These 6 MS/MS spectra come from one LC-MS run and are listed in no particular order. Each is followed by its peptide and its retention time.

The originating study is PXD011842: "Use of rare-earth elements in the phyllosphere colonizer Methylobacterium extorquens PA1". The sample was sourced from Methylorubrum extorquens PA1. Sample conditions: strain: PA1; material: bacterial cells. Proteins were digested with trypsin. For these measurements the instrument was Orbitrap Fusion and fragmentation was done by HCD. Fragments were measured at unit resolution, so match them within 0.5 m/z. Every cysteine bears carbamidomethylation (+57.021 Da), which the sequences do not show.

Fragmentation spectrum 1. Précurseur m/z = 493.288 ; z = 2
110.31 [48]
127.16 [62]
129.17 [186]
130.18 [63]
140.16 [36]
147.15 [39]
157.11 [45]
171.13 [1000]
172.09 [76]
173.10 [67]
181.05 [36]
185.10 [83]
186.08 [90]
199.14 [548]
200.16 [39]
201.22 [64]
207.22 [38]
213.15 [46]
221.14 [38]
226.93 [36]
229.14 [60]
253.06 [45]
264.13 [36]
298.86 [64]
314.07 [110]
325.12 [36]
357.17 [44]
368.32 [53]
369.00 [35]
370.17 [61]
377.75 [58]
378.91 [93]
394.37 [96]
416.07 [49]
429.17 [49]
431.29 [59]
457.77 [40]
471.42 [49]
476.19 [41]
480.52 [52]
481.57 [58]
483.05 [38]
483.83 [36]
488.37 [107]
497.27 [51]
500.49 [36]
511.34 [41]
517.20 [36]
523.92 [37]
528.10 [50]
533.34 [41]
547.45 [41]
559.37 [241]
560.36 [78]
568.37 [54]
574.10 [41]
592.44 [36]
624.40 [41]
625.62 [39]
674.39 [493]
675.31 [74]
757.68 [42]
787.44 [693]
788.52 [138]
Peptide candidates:
  VVIDAGNAVK 99%
Peaks accounted for:
110.31 [48] (?)
127.16 [62] (?)
129.17 [186] (y1-H2O)
130.18 [63] (?)
140.16 [36] (?)
147.15 [39] (y1)
157.11 [45] (?)
171.13 [1000] (a2)
172.09 [76] (?)
173.10 [67] (?)
181.05 [36] (?)
185.10 [83] (?)
186.08 [90] (?)
199.14 [548] (b2)
200.16 [39] (?)
201.22 [64] (?)
207.22 [38] (?)
213.15 [46] (?)
221.14 [38] (?)
226.93 [36] (?)
229.14 [60] (?)
253.06 [45] (?)
264.13 [36] (?)
298.86 [64] (?)
314.07 [110] (?)
325.12 [36] (?)
357.17 [44] (?)
368.32 [53] (?)
369.00 [35] (?)
370.17 [61] (?)
377.75 [58] (?)
378.91 [93] (?)
394.37 [96] (y8^2)
416.07 [49] (?)
429.17 [49] (?)
431.29 [59] (y4)
457.77 [40] (?)
471.42 [49] (?)
476.19 [41] (?)
480.52 [52] (?)
481.57 [58] (?)
483.05 [38] (?)
483.83 [36] (?)
488.37 [107] (y5)
497.27 [51] (?)
500.49 [36] (?)
511.34 [41] (?)
517.20 [36] (?)
523.92 [37] (?)
528.10 [50] (?)
533.34 [41] (?)
547.45 [41] (?)
559.37 [241] (y6)
560.36 [78] (y6 iso1)
568.37 [54] (?)
574.10 [41] (?)
592.44 [36] (?)
624.40 [41] (?)
625.62 [39] (?)
674.39 [493] (y7)
675.31 [74] (y7 iso1)
757.68 [42] (?)
787.44 [693] (y8)
788.52 [138] (y8 iso1)
RT (min): 32.5

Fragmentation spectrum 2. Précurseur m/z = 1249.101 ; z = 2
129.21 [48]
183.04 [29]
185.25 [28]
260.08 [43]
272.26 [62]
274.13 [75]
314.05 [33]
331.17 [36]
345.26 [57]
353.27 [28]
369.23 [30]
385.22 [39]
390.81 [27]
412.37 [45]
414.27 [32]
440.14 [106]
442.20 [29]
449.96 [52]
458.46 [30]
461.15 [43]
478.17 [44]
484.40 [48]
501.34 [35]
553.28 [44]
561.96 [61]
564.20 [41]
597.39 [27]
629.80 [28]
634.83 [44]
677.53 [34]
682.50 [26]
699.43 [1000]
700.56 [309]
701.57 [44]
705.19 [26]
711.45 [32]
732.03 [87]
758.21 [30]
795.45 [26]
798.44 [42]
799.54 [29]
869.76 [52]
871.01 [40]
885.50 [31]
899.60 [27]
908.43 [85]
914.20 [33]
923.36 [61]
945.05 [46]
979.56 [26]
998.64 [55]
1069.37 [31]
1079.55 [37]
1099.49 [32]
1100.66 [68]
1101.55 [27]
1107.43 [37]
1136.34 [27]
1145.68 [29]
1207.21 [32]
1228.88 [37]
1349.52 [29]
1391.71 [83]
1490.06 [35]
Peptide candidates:
  IACLCSSDTVYQTEAVPAAEALK 99%
Peaks accounted for:
129.21 [48] (y1-H2O)
183.04 [29] (?)
185.25 [28] (b2)
260.08 [43] (?)
272.26 [62] (?)
274.13 [75] (?)
314.05 [33] (?)
331.17 [36] (y3)
345.26 [57] (b3)
353.27 [28] (?)
369.23 [30] (?)
385.22 [39] (?)
390.81 [27] (?)
412.37 [45] (?)
414.27 [32] (?)
440.14 [106] (b4-H2O)
442.20 [29] (?)
449.96 [52] (?)
458.46 [30] (b4)
461.15 [43] (?)
478.17 [44] (?)
484.40 [48] (?)
501.34 [35] (?)
553.28 [44] (?)
561.96 [61] (?)
564.20 [41] (?)
597.39 [27] (?)
629.80 [28] (?)
634.83 [44] (?)
677.53 [34] (?)
682.50 [26] (y7-NH3)
699.43 [1000] (y7)
700.56 [309] (y7 iso1)
701.57 [44] (?)
705.19 [26] (?)
711.45 [32] (?)
732.03 [87] (?)
758.21 [30] (?)
795.45 [26] (?)
798.44 [42] (y8)
799.54 [29] (?)
869.76 [52] (?)
871.01 [40] (?)
885.50 [31] (?)
899.60 [27] (?)
908.43 [85] (?)
914.20 [33] (?)
923.36 [61] (?)
945.05 [46] (?)
979.56 [26] (?)
998.64 [55] (y10)
1069.37 [31] (?)
1079.55 [37] (a10)
1099.49 [32] (?)
1100.66 [68] (?)
1101.55 [27] (?)
1107.43 [37] (b10)
1136.34 [27] (?)
1145.68 [29] (?)
1207.21 [32] (?)
1228.88 [37] (?)
1349.52 [29] (?)
1391.71 [83] (?)
1490.06 [35] (?)
RT (min): 70.0

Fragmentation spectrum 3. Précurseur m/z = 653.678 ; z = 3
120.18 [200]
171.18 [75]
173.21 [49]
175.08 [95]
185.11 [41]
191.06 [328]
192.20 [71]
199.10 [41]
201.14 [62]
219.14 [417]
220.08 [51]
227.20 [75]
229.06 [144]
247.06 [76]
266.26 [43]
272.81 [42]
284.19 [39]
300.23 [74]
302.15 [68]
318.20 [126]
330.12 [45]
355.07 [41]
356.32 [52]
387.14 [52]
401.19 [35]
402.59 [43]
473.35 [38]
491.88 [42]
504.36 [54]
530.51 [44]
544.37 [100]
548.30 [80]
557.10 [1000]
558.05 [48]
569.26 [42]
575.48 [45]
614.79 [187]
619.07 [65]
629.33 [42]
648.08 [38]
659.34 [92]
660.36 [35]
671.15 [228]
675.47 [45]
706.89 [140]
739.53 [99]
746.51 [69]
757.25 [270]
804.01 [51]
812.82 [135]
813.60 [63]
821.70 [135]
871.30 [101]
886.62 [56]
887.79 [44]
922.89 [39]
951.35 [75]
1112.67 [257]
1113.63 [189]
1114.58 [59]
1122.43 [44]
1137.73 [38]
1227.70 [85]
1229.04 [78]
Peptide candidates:
  AFVETALDPENLDAAVKR 99%
Peaks accounted for:
120.18 [200] (imm. F)
171.18 [75] (?)
173.21 [49] (?)
175.08 [95] (y1)
185.11 [41] (?)
191.06 [328] (a2)
192.20 [71] (?)
199.10 [41] (?)
201.14 [62] (b2-H2O)
219.14 [417] (b2)
220.08 [51] (?)
227.20 [75] (?)
229.06 [144] (?)
247.06 [76] (?)
266.26 [43] (?)
272.81 [42] (y5^2)
284.19 [39] (?)
300.23 [74] (b3-H2O)
302.15 [68] (?)
318.20 [126] (b3)
330.12 [45] (?)
355.07 [41] (?)
356.32 [52] (?)
387.14 [52] (?)
401.19 [35] (?)
402.59 [43] (?)
473.35 [38] (y4)
491.88 [42] (?)
504.36 [54] (?)
530.51 [44] (?)
544.37 [100] (y5)
548.30 [80] (b5)
557.10 [1000] (y10^2)
558.05 [48] (?)
569.26 [42] (?)
575.48 [45] (?)
614.79 [187] (y11^2)
619.07 [65] (?)
629.33 [42] (?)
648.08 [38] (?)
659.34 [92] (y6)
660.36 [35] (y6 iso1)
671.15 [228] (y12^2)
675.47 [45] (?)
706.89 [140] (?)
739.53 [99] (?)
746.51 [69] (?)
757.25 [270] (y14^2)
804.01 [51] (?)
812.82 [135] (?)
813.60 [63] (?)
821.70 [135] (y15^2)
871.30 [101] (y16^2)
886.62 [56] (y8)
887.79 [44] (?)
922.89 [39] (?)
951.35 [75] (?)
1112.67 [257] (y10)
1113.63 [189] (y10 iso1)
1114.58 [59] (?)
1122.43 [44] (?)
1137.73 [38] (?)
1227.70 [85] (y11)
1229.04 [78] (?)
RT (min): 67.4

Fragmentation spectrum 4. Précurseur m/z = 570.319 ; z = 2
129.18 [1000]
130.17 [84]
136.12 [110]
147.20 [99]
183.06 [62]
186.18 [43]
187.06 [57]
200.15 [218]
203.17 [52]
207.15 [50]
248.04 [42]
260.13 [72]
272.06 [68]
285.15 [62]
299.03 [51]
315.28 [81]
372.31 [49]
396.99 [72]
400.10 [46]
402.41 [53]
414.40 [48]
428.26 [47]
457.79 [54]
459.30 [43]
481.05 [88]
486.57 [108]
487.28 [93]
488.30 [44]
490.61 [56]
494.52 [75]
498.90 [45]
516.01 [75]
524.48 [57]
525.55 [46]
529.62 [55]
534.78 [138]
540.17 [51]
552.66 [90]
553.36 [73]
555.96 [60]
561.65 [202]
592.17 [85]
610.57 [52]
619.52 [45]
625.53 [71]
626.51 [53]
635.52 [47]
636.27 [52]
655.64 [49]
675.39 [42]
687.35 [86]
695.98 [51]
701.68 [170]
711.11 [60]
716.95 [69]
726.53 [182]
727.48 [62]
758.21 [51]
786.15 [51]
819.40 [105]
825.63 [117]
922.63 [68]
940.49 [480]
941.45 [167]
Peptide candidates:
  AKDVTTYTLK 99%
Peaks accounted for:
129.18 [1000] (y1-H2O)
130.17 [84] (?)
136.12 [110] (imm. Y)
147.20 [99] (y1)
183.06 [62] (b2-NH3)
186.18 [43] (?)
187.06 [57] (?)
200.15 [218] (b2)
203.17 [52] (?)
207.15 [50] (?)
248.04 [42] (?)
260.13 [72] (y2)
272.06 [68] (?)
285.15 [62] (?)
299.03 [51] (?)
315.28 [81] (b3)
372.31 [49] (?)
396.99 [72] (?)
400.10 [46] (?)
402.41 [53] (?)
414.40 [48] (b4)
428.26 [47] (?)
457.79 [54] (?)
459.30 [43] (?)
481.05 [88] (?)
486.57 [108] (?)
487.28 [93] (a5)
488.30 [44] (?)
490.61 [56] (?)
494.52 [75] (?)
498.90 [45] (?)
516.01 [75] (?)
524.48 [57] (y4)
525.55 [46] (?)
529.62 [55] (?)
534.78 [138] (y9^2)
540.17 [51] (?)
552.66 [90] (?)
553.36 [73] (?)
555.96 [60] (?)
561.65 [202] (precursor-H2O^2)
592.17 [85] (?)
610.57 [52] (?)
619.52 [45] (?)
625.53 [71] (y5)
626.51 [53] (?)
635.52 [47] (?)
636.27 [52] (?)
655.64 [49] (?)
675.39 [42] (?)
687.35 [86] (?)
695.98 [51] (?)
701.68 [170] (?)
711.11 [60] (?)
716.95 [69] (?)
726.53 [182] (y6)
727.48 [62] (y6 iso1)
758.21 [51] (?)
786.15 [51] (?)
819.40 [105] (?)
825.63 [117] (y7)
922.63 [68] (y8-H2O)
940.49 [480] (y8)
941.45 [167] (y8 iso1)
RT (min): 22.9

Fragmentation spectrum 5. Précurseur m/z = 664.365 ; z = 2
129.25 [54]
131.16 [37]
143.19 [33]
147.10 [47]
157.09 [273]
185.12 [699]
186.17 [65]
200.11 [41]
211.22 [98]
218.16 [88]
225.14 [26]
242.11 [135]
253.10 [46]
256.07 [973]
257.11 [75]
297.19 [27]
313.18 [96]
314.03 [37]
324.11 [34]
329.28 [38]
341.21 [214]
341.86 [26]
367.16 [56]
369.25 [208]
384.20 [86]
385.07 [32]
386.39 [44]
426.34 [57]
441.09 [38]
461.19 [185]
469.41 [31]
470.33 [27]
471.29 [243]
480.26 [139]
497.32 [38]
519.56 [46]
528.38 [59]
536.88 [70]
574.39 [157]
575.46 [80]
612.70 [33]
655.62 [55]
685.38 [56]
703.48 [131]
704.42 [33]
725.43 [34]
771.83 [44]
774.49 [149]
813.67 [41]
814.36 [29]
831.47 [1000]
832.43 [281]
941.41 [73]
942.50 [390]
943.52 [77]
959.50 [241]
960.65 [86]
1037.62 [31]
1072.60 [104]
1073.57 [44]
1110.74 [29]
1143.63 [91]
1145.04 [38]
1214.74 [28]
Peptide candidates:
  LAALQGAEINEAK 99%
Peaks accounted for:
129.25 [54] (?)
131.16 [37] (?)
143.19 [33] (?)
147.10 [47] (y1)
157.09 [273] (a2)
185.12 [699] (b2)
186.17 [65] (?)
200.11 [41] (y2-H2O)
211.22 [98] (?)
218.16 [88] (y2)
225.14 [26] (?)
242.11 [135] (?)
253.10 [46] (?)
256.07 [973] (b3)
257.11 [75] (?)
297.19 [27] (?)
313.18 [96] (?)
314.03 [37] (?)
324.11 [34] (?)
329.28 [38] (y3-H2O)
341.21 [214] (a4)
341.86 [26] (?)
367.16 [56] (?)
369.25 [208] (b4)
384.20 [86] (?)
385.07 [32] (?)
386.39 [44] (?)
426.34 [57] (?)
441.09 [38] (?)
461.19 [185] (y4)
469.41 [31] (a5)
470.33 [27] (?)
471.29 [243] (y9-H2O^2)
480.26 [139] (b5-NH3)
497.32 [38] (b5)
519.56 [46] (?)
528.38 [59] (?)
536.88 [70] (y10^2)
574.39 [157] (y5)
575.46 [80] (y5 iso1)
612.70 [33] (?)
655.62 [55] (?)
685.38 [56] (y6-H2O)
703.48 [131] (y6)
704.42 [33] (y6 iso1)
725.43 [34] (?)
771.83 [44] (?)
774.49 [149] (y7)
813.67 [41] (?)
814.36 [29] (y8-NH3)
831.47 [1000] (y8)
832.43 [281] (y8 iso1)
941.41 [73] (y9-H2O)
942.50 [390] (y9-NH3)
943.52 [77] (y9-NH3 iso1)
959.50 [241] (y9)
960.65 [86] (y9 iso1)
1037.62 [31] (?)
1072.60 [104] (y10)
1073.57 [44] (y10 iso1)
1110.74 [29] (b11)
1143.63 [91] (y11)
1145.04 [38] (?)
1214.74 [28] (y12)
RT (min): 43.3

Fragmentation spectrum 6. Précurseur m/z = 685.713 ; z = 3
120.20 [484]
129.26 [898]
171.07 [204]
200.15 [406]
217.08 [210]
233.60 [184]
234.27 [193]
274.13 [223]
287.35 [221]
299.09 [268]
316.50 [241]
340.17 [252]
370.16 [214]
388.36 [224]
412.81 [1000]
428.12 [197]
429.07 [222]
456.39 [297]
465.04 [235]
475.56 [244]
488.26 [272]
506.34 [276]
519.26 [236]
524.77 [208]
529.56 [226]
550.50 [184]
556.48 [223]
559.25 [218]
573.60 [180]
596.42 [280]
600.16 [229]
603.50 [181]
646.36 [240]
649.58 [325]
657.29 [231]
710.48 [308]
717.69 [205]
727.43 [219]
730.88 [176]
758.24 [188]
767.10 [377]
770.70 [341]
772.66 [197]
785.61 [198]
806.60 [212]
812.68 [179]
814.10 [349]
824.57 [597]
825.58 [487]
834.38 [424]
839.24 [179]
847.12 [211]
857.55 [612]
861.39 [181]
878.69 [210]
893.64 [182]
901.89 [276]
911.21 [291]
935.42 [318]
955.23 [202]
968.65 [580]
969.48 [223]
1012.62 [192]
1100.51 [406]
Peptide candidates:
  AKVAFLGLGVMGSPMAGHLAK 99%
Peaks accounted for:
120.20 [484] (imm. F)
129.26 [898] (y1-H2O)
171.07 [204] (?)
200.15 [406] (b2)
217.08 [210] (?)
233.60 [184] (?)
234.27 [193] (?)
274.13 [223] (?)
287.35 [221] (?)
299.09 [268] (?)
316.50 [241] (?)
340.17 [252] (?)
370.16 [214] (b4)
388.36 [224] (?)
412.81 [1000] (y8^2)
428.12 [197] (?)
429.07 [222] (?)
456.39 [297] (y9^2)
465.04 [235] (?)
475.56 [244] (?)
488.26 [272] (?)
506.34 [276] (?)
519.26 [236] (?)
524.77 [208] (?)
529.56 [226] (?)
550.50 [184] (y11^2)
556.48 [223] (?)
559.25 [218] (?)
573.60 [180] (?)
596.42 [280] (y6)
600.16 [229] (y12^2)
603.50 [181] (?)
646.36 [240] (?)
649.58 [325] (?)
657.29 [231] (?)
710.48 [308] (?)
717.69 [205] (?)
727.43 [219] (y7)
730.88 [176] (b15^2)
758.24 [188] (?)
767.10 [377] (?)
770.70 [341] (?)
772.66 [197] (?)
785.61 [198] (b17-H2O^2)
806.60 [212] (?)
812.68 [179] (?)
814.10 [349] (?)
824.57 [597] (y8)
825.58 [487] (?)
834.38 [424] (?)
839.24 [179] (?)
847.12 [211] (?)
857.55 [612] (b9)
861.39 [181] (?)
878.69 [210] (?)
893.64 [182] (?)
901.89 [276] (?)
911.21 [291] (?)
935.42 [318] (?)
955.23 [202] (b20^2)
968.65 [580] (y10)
969.48 [223] (y10 iso1)
1012.62 [192] (?)
1100.51 [406] (?)
RT (min): 65.9